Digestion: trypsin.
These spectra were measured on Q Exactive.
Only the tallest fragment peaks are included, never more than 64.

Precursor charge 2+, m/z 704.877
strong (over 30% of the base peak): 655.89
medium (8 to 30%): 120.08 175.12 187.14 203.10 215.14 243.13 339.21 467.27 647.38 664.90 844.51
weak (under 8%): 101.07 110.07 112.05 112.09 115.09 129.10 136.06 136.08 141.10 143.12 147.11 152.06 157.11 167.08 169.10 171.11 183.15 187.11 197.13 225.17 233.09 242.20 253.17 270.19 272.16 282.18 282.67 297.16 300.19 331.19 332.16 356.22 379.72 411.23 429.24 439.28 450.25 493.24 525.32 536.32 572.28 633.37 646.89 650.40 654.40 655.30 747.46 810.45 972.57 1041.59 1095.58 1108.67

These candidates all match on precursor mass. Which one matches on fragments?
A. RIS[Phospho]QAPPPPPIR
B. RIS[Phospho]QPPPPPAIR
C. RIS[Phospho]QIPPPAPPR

Answer B: RIS[Phospho]QPPPPPAIR.

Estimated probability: 99%
Marked peaks:
175.12,y1
650.40,y6
747.46,y7
844.51,y8
972.57,y9
270.19,b2
157.11,y1-H2O
536.32,y5-NH3
633.37,y6-NH3
1041.59,y10-H3PO4
253.17,b2-NH3
339.21,b3-H3PO4
467.27,b4-H3PO4
331.19,b6-H3PO4(2+)
379.72,b7-H3PO4(2+)
242.20,a2
655.89,precursor-H3PO4(2+)
141.10,internal-PA-CO
169.10,internal-PA
282.18,internal-PAI
101.07,imm Q
112.09,imm R-NH3